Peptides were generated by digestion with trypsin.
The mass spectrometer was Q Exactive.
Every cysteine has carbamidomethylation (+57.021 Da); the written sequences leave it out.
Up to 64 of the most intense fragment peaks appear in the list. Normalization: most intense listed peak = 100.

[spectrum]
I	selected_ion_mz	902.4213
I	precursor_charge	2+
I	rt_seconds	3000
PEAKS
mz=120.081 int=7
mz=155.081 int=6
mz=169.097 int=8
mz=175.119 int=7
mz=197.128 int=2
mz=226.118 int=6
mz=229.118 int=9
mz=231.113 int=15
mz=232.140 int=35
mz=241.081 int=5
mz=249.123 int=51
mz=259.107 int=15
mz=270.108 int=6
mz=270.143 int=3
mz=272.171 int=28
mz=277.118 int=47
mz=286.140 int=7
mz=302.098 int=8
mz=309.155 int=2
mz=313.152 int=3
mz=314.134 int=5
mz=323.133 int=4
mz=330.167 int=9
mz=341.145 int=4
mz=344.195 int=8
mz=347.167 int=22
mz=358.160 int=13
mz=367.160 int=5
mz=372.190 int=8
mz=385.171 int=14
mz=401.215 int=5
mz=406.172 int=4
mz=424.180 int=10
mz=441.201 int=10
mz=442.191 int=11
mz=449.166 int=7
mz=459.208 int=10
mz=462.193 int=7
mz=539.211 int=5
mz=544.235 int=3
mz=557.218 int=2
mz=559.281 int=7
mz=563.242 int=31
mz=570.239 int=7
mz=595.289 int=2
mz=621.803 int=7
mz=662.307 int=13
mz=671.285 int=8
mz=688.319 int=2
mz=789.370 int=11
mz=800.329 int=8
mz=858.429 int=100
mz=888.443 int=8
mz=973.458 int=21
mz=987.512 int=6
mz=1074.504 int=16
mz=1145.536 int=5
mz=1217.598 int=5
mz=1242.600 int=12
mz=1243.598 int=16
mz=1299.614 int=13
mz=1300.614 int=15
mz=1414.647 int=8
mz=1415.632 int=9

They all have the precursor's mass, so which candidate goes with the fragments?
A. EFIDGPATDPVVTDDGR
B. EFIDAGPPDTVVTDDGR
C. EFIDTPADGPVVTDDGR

Answer: A
Per candidate, the matched b and y ions number 15 for A, 10 for B and 10 for C.

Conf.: very high
Explained peaks: 120.08 is imm F, 155.08 is internal GP, 169.10 is internal PA, 175.12 is y(1), 197.13 is internal PV, 226.12 is internal GPA, 229.12 is internal ID, 232.14 is y(2), 249.12 is a(2), 259.11 is b(2)-18, 270.11 is internal DGP, 270.14 is internal PAT, 277.12 is b(2), 286.14 is internal IDG, 314.13 is internal TDP, 341.15 is internal DGPA, 347.17 is y(3), 372.19 is b(3)-18, 385.17 is internal PATD, 462.19 is y(4), 544.24 is b(5)-18, 563.24 is y(5), 621.80 is y(12)(2+), 662.31 is y(6), 858.43 is y(8), 973.46 is y(9), 1074.50 is y(10), 1145.54 is y(11), 1242.60 is y(12), 1243.60 is y(12) 13C, 1299.61 is y(13), 1300.61 is y(13) 13C, 1414.65 is y(14), 1415.63 is y(14) 13C